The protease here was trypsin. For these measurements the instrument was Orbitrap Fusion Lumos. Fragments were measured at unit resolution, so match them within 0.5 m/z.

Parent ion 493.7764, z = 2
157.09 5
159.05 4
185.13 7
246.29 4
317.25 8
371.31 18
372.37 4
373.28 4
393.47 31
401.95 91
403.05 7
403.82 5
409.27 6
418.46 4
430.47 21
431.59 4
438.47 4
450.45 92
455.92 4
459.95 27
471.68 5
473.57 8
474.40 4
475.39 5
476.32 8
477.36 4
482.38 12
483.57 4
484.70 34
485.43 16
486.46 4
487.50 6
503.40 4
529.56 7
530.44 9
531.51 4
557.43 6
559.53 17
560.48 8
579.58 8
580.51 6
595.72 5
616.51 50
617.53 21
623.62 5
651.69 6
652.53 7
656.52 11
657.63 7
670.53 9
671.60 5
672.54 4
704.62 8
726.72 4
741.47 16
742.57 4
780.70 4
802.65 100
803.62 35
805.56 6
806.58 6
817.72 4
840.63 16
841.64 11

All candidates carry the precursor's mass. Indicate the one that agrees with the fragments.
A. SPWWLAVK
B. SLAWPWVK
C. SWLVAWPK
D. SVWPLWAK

The answer is A. Matched ions (b and y): 13 for A, 6 for B, 5 for C and 4 for D.

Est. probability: 99%
Interpreted peaks: y2 (246.29), y3 (317.25), b3 (371.31), b3 isotope (372.37), y6 2+ (401.95), y4 (430.47), y4 isotope (431.59), y7 2+ (450.45), precursor-H2O 2+ (484.70), b4 (557.43), y5 (616.51), y5 isotope (617.53), b5-H2O (652.53), b5 (670.53), b6 (741.47), b6 isotope (742.57), y6 (802.65), y6 isotope (803.62), b7 (840.63), b7 isotope (841.64)